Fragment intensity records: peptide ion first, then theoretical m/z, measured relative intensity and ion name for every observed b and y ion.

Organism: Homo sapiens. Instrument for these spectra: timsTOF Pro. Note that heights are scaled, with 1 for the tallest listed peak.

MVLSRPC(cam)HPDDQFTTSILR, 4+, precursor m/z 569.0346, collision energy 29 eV
401.287:0.55 (y3)
488.319:0.66 (y4)
587.333:0.83 (b5)
589.367:0.68 (y5)
597.281:0.18 (b10++)
654.795:0.38 (b11++)
690.414:1.00 (y6)
718.824:0.61 (b12++)
844.417:0.45 (b7)
981.476:0.67 (b8)
1080.568:0.40 (y9)

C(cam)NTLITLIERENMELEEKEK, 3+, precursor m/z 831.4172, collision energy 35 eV
275.081:0.31 (b2)
276.155:0.51 (y2)
376.129:0.41 (b3)
404.250:0.32 (y3)
489.213:0.48 (b4)
518.255:1.00 (y8++)
533.293:0.34 (y4)
575.276:0.73 (y9++)
602.297:0.55 (b5)
662.336:0.36 (y5)
775.420:0.50 (y6)
782.370:0.53 (y12++)
859.416:0.31 (b14++)
895.454:0.33 (y14++)
904.462:0.27 (y7)
945.977:0.41 (y15++)
1002.520:0.66 (y16++)
1045.001:0.40 (b17++)
1059.062:0.28 (y17++)
1109.585:0.56 (y18++)
1166.607:0.39 (y19++)
1343.699:0.19 (b11)

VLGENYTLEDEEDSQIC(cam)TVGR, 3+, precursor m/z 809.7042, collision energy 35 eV
232.140:0.48 (y2)
331.209:0.36 (y3)
399.224:0.28 (b4)
432.257:0.55 (y4)
460.735:0.61 (y8++)
513.267:0.33 (b5)
582.769:0.20 (y10++)
592.287:1.00 (y5)
676.330:0.20 (b6)
705.371:0.72 (y6)
777.378:0.38 (b7)
833.430:0.69 (y7)
890.462:0.34 (b8)
920.462:0.35 (y8)
1019.504:0.30 (b9)
1035.489:0.40 (y9)
1134.531:0.12 (b10)
1164.518:0.20 (y20++)
1164.531:0.30 (y10)
1263.574:0.40 (b11)
1392.617:0.56 (b12)
1594.676:0.15 (b14)

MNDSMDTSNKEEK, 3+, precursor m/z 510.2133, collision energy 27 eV
475.725:1.00 (y8++)
541.245:0.69 (y9++)
647.336:0.32 (y5)
699.296:0.58 (y12++)
734.368:0.38 (y6)
835.416:0.09 (y7)
950.443:0.42 (y8)
1081.483:0.20 (y9)

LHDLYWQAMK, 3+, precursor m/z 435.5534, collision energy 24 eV
251.150:0.72 (b2)
349.190:0.54 (y3)
366.177:0.76 (b3)
477.249:0.55 (y4)
479.261:1.00 (b4)
642.325:0.49 (b5)
663.328:0.83 (y5)

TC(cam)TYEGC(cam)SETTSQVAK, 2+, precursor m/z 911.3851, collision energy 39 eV
363.133:0.20 (b3)
445.277:0.63 (y4)
526.197:0.69 (b4)
633.357:1.00 (y6)
655.239:0.72 (b5)
734.404:0.98 (y7)
863.447:0.76 (y8)
872.291:0.58 (b7)
950.479:0.35 (y9)
1167.531:0.81 (y11)
1189.414:0.10 (b10)
1296.574:0.46 (y12)

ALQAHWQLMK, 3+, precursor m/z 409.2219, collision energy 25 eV
278.153:1.00 (y2)
391.237:0.60 (y3)
421.721:0.76 (y6++)
457.239:0.97 (y7++)
519.296:0.76 (y4)
521.283:0.68 (b5)
540.276:0.52 (b9++)
577.811:0.71 (y9++)
705.375:0.50 (y5)
707.362:0.63 (b6)
842.434:0.45 (y6)
913.471:0.60 (y7)

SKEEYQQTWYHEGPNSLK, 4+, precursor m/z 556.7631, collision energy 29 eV
461.272:0.43 (y4)
474.219:0.48 (b4)
615.346:0.18 (y6)
637.283:1.00 (b5)
666.323:0.94 (y11++)
744.389:0.68 (y7)
765.341:0.26 (b6)
881.448:0.47 (y8)
1044.511:0.23 (y9)
1230.590:0.19 (y10)

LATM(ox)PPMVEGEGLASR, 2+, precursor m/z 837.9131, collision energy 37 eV
262.151:0.67 (y2)
286.176:0.65 (b3)
333.188:0.79 (y3)
433.212:1.00 (b4)
530.264:0.70 (b5)
627.317:0.50 (b6)
689.358:0.81 (y7)
758.358:0.31 (b7)
818.400:0.44 (y8)
857.426:0.66 (b8)
917.469:0.64 (y9)
1145.562:0.25 (y11)
1242.615:0.46 (y12)

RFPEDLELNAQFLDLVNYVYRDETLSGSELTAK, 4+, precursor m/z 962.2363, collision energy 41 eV
304.177:0.28 (b2)
319.198:0.04 (y3)
432.282:0.29 (y4)
444.217:0.35 (b7++)
500.759:0.50 (b8++)
530.272:0.10 (b4)
557.780:0.51 (b9++)
561.324:0.20 (y5)
593.299:1.00 (b10++)
645.299:0.64 (b5)
648.356:0.09 (y6)
657.328:0.39 (b11++)
703.860:0.31 (y13++)
705.378:0.29 (y7)
730.862:0.54 (b12++)
758.383:0.23 (b6)
787.404:0.27 (b13++)
792.410:0.21 (y8)
834.926:0.17 (y15++)
844.918:0.37 (b14++)
887.426:0.65 (b7)
901.460:0.18 (b15++)
905.494:0.29 (y9)
916.457:0.28 (y16++)
950.994:0.26 (b16++)
973.479:0.36 (y17++)
1000.510:0.15 (b8)
1006.542:0.21 (y10)
1023.013:0.40 (y18++)
1079.555:0.21 (y19++)
1114.553:0.11 (b9)
1135.584:0.21 (y11)
1137.068:0.17 (y20++)
1185.590:0.17 (b10)
1193.610:0.29 (y21++)
1267.145:0.27 (y22++)
1313.648:0.46 (b11)
1331.174:0.27 (y23++)
1366.693:0.34 (y24++)
1423.714:0.29 (y25++)
1460.717:0.32 (b12)
1471.222:0.08 (b24++)

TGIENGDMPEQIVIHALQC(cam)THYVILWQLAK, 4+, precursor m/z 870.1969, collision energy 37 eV
401.203:1.00 (b4)
459.293:0.33 (y4)
818.335:0.99 (b8)
970.608:0.73 (y8)
991.027:0.87 (y16++)
1330.723:0.76 (y22++)
1384.641:0.57 (b13)

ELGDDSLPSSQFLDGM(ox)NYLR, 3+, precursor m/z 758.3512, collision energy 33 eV
288.203:0.66 (y2)
385.187:0.80 (y6++)
442.700:0.69 (y7++)
451.266:0.66 (y3)
530.209:0.54 (b5)
565.309:0.42 (y4)
572.776:0.86 (y9++)
617.241:0.15 (b6)
712.345:0.38 (y5)
730.325:0.63 (b7)
769.366:0.50 (y6)
772.364:0.69 (y13++)
827.378:0.68 (b8)
884.393:1.00 (y7)
997.477:0.34 (y8)
1001.442:0.07 (b10)
1129.501:0.36 (b11)
1144.546:0.36 (y9)
1276.569:0.49 (b12)